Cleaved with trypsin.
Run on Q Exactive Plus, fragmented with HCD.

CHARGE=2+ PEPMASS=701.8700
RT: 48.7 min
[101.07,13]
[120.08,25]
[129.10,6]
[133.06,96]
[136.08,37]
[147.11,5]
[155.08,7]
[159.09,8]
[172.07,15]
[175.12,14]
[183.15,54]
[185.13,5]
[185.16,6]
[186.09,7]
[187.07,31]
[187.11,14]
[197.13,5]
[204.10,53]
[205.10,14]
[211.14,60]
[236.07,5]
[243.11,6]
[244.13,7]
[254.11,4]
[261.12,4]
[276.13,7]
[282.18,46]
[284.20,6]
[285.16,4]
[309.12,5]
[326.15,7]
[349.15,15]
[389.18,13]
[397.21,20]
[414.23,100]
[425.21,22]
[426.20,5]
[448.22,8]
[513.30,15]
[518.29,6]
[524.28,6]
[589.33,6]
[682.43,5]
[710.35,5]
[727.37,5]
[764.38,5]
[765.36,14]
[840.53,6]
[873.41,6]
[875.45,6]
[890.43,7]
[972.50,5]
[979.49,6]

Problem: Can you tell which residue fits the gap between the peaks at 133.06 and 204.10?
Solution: Difference 71.04, in line with alanine (A) (residue mass 71.04).

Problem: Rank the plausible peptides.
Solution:
1. GNATVVNAYVPLAN (confidence 99%)

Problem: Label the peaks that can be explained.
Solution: 133.06 = y_1 | 136.08 = immonium Y | 172.07 = b_2 | 183.15 = int. PL-CO | 185.13 = int. LA | 186.09 = y_2-H2O | 187.07 = y_2-NH3 | 197.13 = int. VP | 204.10 = y_2 | 211.14 = int. PL | 243.11 = b_3 | 282.18 = int. PLA | 285.16 = int. VNA | 326.15 = b_4-H2O | 349.15 = int. NAY | 397.21 = y_4-NH3 | 414.23 = y_4 | 425.21 = b_5-H2O | 448.22 = int. VNAY | 513.30 = y_5 | 524.28 = b_6-H2O | 710.35 = b_8-NH3 | 727.37 = b_8 | 873.41 = b_9-NH3 | 890.43 = b_9

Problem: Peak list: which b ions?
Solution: b2, b3, b8 and b9.

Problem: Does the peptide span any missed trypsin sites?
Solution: No, none.

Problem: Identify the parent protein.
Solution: Elongation factor G (fusA, B8H414), residues 638 to 651.

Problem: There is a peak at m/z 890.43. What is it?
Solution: The ion b_9 accounts for m/z 890.43: the first 9 residues (GNATVVNAY), charge 1+.